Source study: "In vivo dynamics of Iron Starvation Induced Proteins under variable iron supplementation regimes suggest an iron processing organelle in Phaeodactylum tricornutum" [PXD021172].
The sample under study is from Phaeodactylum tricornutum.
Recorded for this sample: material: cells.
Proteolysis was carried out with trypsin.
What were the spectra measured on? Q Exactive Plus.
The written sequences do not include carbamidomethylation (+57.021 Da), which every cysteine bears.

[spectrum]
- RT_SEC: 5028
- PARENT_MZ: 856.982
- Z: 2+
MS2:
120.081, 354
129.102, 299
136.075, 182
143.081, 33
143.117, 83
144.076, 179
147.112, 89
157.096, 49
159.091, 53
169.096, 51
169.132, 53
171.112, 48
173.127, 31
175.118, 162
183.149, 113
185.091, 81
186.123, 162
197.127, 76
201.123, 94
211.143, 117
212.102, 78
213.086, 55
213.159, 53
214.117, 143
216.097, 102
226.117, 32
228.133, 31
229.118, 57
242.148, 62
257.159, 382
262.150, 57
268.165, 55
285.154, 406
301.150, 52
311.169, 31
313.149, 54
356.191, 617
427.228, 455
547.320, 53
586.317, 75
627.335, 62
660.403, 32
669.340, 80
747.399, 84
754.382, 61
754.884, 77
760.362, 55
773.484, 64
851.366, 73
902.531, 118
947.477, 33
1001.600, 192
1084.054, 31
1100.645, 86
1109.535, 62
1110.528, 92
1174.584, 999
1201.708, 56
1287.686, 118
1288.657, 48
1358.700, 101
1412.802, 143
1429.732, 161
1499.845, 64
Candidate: NVSPNTVVELLSTIAR
Match confidence: very high, 99%
Intensity explained: 15% | Cleavages seen: 9 of 15 | Protein's organism: Phaeodactylum tricornutum | Neutral mass: 1711.949 Da | Stretches of unproven order: N1-V2, P4-N5, T6-V7, S12-A15
Fragment matches: 175.118 y1; 547.320 y5; 660.403 y6; 773.484 y7; 902.531 y8; 1001.600 y9; 1201.708 y11; 1412.802 y13; 1499.845 y14; 214.117 b2; 301.150 b3; 186.123 a2